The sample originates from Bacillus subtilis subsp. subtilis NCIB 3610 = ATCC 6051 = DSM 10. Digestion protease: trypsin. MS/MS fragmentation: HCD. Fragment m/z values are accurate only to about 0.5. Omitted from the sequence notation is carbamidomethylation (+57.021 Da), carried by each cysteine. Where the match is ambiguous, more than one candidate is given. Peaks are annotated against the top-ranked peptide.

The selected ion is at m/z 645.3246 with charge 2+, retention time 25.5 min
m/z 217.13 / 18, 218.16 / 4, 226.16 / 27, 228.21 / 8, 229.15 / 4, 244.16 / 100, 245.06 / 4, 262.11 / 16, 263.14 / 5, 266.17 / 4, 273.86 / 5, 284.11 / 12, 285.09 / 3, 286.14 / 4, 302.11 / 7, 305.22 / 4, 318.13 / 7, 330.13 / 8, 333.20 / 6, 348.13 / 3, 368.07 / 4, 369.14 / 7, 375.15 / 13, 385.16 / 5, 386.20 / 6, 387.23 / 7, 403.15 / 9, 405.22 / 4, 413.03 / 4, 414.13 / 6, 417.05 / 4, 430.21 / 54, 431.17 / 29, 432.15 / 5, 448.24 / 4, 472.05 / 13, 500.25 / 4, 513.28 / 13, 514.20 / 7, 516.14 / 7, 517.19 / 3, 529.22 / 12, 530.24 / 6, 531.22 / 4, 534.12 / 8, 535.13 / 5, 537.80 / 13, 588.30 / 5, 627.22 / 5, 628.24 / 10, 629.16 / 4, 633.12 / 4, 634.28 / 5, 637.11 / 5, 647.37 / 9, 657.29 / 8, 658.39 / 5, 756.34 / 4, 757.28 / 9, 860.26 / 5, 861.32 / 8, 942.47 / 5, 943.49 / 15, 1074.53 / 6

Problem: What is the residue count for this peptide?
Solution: 12 amino acid residues.

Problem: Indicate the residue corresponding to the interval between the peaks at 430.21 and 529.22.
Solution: The gap amounts to 99.01; the matching residue is valine (V) at residue mass 99.07.

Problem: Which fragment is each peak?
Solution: y(2) +DK at 262.11; y(3) +A at 333.20; y(4) +P at 430.21; y(5) +V at 529.22; y(6) +K at 657.29; y(7) +V at 756.34; y(9) +GE at 942.47; y(9)++ at 472.05; b(2) +DT at 217.13; b(3) +M at 348.13; b(4) +G at 405.22; b(5) +E at 534.12; b(6) +V at 633.12; y(2)-H2O at 244.16; b(3)-H2O at 330.13; b(4)-H2O at 387.23; b(5)-H2O at 516.14

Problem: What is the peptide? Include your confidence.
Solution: DTMGEVKVPADK
Confidence in the match: 0.99

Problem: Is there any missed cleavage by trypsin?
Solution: 1 missed, following K7.